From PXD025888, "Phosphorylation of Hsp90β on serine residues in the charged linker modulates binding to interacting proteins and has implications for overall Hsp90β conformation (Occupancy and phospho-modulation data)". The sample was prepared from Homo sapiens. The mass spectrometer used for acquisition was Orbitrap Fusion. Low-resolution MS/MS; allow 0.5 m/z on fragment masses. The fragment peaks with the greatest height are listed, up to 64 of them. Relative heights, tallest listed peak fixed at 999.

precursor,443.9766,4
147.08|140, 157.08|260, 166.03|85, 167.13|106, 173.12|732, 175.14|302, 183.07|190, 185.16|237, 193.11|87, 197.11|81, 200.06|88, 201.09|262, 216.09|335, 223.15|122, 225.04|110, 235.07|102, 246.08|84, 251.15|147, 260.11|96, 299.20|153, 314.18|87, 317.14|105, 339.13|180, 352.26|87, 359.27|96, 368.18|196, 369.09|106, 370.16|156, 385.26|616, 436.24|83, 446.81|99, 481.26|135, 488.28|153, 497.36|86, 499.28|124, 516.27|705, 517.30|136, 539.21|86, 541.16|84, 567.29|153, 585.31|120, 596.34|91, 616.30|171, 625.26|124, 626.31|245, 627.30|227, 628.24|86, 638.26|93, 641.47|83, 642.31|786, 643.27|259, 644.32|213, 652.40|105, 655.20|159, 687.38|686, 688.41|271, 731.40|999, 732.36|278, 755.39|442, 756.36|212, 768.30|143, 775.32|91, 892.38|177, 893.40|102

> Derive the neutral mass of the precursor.
Multiplying (m/z − 1.00728) by 4 gives a neutral mass of 1771.877 Da.

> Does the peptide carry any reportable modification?
Yes. Modification entry: a heavy SILAC label on R16.

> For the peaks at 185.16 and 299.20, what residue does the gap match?
A difference of 114.04 is observed; it matches asparagine (N), residue mass 114.04.

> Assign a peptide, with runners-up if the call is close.
LNSHMNALHLGSQANR(+10) [0.99]

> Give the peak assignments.
642.31 = y6+, 516.27 = y14+++, 755.39 = y7+, 643.27 = y6+ isotope, 185.16 = y1+, 756.36 = y7+ isotope, 892.38 = y8+, 370.16 = y3+, 567.29 = y5-H2O+, 299.20 = y2+, 768.30 = b7+, 625.26 = y6-NH3+, 585.31 = y5+, 167.13 = y1-H2O+, 893.40 = y8+ isotope, 446.81 = y8++, 638.26 = b12++, 200.06 = a2+

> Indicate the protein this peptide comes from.
Glucose-6-phosphate 1-dehydrogenase (G6PD, P11413), residues 121 to 136.

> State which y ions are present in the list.
y1, y2, y3, y5, y6, y7, y8 and y14.

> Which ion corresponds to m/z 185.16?
m/z 185.16 is due to y1+, that is, the last residue (R), charge 1+.

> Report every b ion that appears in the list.
b7 and b12.